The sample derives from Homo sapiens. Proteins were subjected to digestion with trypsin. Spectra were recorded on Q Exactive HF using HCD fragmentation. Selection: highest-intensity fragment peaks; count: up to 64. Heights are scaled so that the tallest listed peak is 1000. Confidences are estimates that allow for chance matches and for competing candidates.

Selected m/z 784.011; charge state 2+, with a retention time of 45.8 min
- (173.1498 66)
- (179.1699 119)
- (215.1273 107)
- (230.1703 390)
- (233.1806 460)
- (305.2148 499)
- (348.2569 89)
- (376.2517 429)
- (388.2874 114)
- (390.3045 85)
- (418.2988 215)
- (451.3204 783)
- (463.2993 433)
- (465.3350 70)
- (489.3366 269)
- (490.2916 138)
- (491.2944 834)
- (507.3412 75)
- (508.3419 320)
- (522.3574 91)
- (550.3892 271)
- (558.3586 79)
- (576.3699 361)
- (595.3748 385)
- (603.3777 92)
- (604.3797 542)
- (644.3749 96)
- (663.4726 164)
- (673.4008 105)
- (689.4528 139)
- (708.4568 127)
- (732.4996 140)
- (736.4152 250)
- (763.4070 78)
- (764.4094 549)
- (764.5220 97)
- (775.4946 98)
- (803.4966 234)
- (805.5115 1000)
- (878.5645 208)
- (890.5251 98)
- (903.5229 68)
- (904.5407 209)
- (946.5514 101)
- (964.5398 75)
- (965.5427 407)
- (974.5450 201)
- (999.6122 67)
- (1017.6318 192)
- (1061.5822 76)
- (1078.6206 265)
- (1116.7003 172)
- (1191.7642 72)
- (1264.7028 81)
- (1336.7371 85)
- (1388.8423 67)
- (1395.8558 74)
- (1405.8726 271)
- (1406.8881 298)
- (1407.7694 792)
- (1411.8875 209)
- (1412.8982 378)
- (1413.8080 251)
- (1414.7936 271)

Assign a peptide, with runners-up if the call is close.
(+304.21)-ALSINTLVK(+304.21)
Reliability: 0.99

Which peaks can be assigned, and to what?
451.32: y1; 305.21: intact tag; 376.25: b1; 576.37: b3; 550.39: y2; 489.34: b2; 803.50: b5; 904.54: b6; 878.56: y5; 1017.63: b7; 1116.70: b8; 663.47: y3; 689.45: b4; 775.49: precursor-NH3^2; 764.52: y4; 348.26: a1; 558.36: b3-H2O; 1191.76: y8; 999.61: b7-H2O

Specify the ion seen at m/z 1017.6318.
Ion b7 is the peak at m/z 1017.6318: the first 7 residues (ALSINTL), charge 1+.

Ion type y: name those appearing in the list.
y1, y2, y3, y4, y5 and y8.